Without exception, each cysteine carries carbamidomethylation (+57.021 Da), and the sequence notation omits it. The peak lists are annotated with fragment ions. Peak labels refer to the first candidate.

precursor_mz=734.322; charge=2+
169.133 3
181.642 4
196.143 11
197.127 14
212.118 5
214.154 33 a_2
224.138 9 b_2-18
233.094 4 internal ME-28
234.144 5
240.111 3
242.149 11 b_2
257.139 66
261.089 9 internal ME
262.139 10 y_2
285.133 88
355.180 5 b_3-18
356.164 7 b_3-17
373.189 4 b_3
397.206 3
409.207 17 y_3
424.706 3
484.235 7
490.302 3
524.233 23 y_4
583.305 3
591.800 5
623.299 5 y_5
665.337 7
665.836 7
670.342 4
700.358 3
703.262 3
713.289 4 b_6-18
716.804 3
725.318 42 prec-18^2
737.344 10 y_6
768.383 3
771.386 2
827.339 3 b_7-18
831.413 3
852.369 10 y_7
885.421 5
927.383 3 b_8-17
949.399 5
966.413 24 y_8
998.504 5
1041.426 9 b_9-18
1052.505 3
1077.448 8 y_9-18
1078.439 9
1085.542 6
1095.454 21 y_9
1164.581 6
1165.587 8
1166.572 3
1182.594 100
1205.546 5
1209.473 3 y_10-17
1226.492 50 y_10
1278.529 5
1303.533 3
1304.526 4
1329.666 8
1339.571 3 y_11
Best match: QIMENDNVDFDK
ID confidence: very strong
Lower-ranked matches: none in contention
Mods: none
Elemental formula: C61H94N16O24S
Calculated monoisotopic mass: 1466.6348 Da
Matched intensity: 43%
Bonds covered: 10 of 11
Protein: UPF0357 protein YCL012C (YCL012C, Q8J0M4)

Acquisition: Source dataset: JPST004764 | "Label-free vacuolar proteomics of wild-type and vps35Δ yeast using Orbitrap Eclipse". Species of origin: Saccharomyces cerevisiae. Experimental condition: strain: BY4741; material: isolated vacuoles; genotype: vps35 deletion; time: stationary phase. Peptides were produced with trypsin as the protease. Acquisition details: instrument Orbitrap Eclipse, fragmentation HCD.